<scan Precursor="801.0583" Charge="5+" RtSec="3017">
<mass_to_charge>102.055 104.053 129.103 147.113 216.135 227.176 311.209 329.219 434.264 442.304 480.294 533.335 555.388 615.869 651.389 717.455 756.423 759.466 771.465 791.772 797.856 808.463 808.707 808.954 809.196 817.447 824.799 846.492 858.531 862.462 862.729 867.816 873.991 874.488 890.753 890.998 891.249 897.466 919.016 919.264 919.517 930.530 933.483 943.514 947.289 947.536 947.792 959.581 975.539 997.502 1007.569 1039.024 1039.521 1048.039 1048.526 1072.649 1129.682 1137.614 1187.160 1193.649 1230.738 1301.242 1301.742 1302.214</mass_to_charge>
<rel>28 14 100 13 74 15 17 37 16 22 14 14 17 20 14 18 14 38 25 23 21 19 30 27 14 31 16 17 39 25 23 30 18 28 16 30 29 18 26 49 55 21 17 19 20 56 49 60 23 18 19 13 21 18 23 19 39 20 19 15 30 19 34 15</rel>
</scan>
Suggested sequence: SKILITDPLHESAVEILKQAGEVEVATGLTVEELKLK (prob. 99%)
PTMs: none; Formula: C179H306N44O58; Mass error: +5.1 ppm; Share of listed intensity explained: 48%; Protein: D-3-phosphoglycerate dehydrogenase (serA, Q6LWW6); Location: 2-38; Protein's organism: Methanococcus maripaludis; Measured neutral mass: 4000.255 Da
Fragment ions: {"102.055": "Imm-E", "129.103": "y1-H2O+", "147.113": "y1+", "216.135": "b2+", "227.176": "int(IL)", "311.209": "b3-H2O+", "329.219": "b3+", "442.304": "b4+", "480.294": "y8++", "555.388": "b5+", "615.869": "y11++", "651.389": "y12++", "759.466": "y6+", "771.465": "b7+", "791.772": "b22+++", "817.447": "b15++", "824.799": "b23+++", "858.531": "y7+", "867.816": "b24+++", "873.991": "b16++", "874.488": "b16++ isotope", "930.530": "b17++", "959.581": "y8+", "1007.569": "y19++", "1129.682": "y10+", "1187.160": "b22++", "1230.738": "y11+"}
Probably co-isolated: TGETVKGEPAPEHLLYAAETMEEALVSTVK, 4+, precursor 800.91. Ions: y4+ 434.264, y5+ 533.335, y7+ 717.455, y8+ 846.492, y9+ 975.539

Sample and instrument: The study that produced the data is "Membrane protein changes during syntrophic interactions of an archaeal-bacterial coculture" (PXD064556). The study's record names Nitratidesulfovibrio vulgaris str. Hildenborough and Methanococcus maripaludis S2. Digestion protease: trypsin. Precursors were fragmented using HCD; instrument: Orbitrap Exploris 480.